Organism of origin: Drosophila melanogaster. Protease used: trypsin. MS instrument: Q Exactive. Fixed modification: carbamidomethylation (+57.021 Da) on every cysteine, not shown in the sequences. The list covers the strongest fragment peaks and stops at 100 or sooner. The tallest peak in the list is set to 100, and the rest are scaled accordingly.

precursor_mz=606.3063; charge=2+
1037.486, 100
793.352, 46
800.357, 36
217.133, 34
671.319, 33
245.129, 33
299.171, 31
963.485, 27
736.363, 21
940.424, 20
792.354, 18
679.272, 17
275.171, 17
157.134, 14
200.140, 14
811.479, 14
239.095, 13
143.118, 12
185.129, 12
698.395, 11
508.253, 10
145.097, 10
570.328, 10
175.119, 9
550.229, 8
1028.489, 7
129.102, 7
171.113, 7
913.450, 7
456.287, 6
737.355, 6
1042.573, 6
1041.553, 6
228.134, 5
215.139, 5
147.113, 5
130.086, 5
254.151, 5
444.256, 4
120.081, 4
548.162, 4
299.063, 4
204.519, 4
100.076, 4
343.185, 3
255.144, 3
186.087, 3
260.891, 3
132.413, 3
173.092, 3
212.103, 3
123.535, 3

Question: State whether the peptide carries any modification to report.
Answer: Yep: oxidation on M8.

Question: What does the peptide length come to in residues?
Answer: It has 10 residues.

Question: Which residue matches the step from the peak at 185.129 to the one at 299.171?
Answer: Spacing 114.042 -> asparagine (N), residue mass 114.043.

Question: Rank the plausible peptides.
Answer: IANLEYSM[Oxidation]VR (confidence 0.99)

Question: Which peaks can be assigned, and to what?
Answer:
157.134,a2
175.119,y1
185.129,b2
299.171,b3
444.256,y4-CH4SO
508.253,y4
671.319,y5
736.363,y6-CH4SO
800.357,y6
913.450,y7
963.485,y8-CH4SO
1037.486,b9